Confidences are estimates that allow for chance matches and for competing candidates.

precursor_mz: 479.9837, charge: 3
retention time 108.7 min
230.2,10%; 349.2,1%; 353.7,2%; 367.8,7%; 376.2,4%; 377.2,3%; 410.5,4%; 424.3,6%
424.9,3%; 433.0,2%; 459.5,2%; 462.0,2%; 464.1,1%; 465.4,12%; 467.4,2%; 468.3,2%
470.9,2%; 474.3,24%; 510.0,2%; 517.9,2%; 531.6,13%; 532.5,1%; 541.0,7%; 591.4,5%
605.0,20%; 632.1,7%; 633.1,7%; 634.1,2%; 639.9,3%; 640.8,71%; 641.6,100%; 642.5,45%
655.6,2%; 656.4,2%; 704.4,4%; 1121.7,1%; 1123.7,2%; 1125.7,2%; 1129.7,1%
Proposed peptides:
- (tmt)-FK(tmt)AVSAK(tmt), probability 90%
Modified residues: a TMT 6/10/11-plex tag on the N-terminus, a TMT 6/10/11-plex tag on K2 and a TMT 6/10/11-plex tag on K7
Calculated monoisotopic mass: 1436.9324 Da
Precursor mass error: -2.2 ppm
Matched intensity: 13%
Bond coverage: 3 of 6
Organism: Rattus norvegicus
Residues the ladder does not order: A3-A6
Ion assignments:
230.2,10% <?>; 349.2,1% <?>; 353.7,2% <?>; 367.8,7% <b2++>; 376.2,4% <y1+>; 377.2,3% <?>; 410.5,4% <?>; 424.3,6% <?>
424.9,3% <?>; 433.0,2% <?>; 459.5,2% <?>; 462.0,2% <?>; 464.1,1% <?>; 465.4,12% <?>; 467.4,2% <?>; 468.3,2% <?>
470.9,2% <?>; 474.3,24% <p-H2O+++>; 510.0,2% <?>; 517.9,2% <?>; 531.6,13% <y6++>; 532.5,1% <?>; 541.0,7% <?>; 591.4,5% <?>
605.0,20% <?>; 632.1,7% <?>; 633.1,7% <?>; 634.1,2% <?>; 639.9,3% <?>; 640.8,71% <?>; 641.6,100% <?>; 642.5,45% <?>
655.6,2% <?>; 656.4,2% <?>; 704.4,4% <y5+>; 1121.7,1% <?>; 1123.7,2% <?>; 1125.7,2% <?>; 1129.7,1% <?>

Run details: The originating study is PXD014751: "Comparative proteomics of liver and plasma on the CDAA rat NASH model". Sample source (organism): Rattus norvegicus. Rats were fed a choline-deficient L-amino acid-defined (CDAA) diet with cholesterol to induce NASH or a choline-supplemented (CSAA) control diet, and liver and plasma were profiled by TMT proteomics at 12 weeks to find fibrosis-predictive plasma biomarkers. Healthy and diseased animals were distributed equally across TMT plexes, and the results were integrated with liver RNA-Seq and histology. The sample: strain: Han Wistar (RjHan:WI); time: 12 weeks on diet; diet: CDAA and CSAA animals mixed in one TMT plex. The proteins were cleaved with trypsin. The peptide ions were fragmented by CID; the mass spectrometer was Orbitrap Fusion Lumos. Fragment m/z values are accurate only to about 0.5.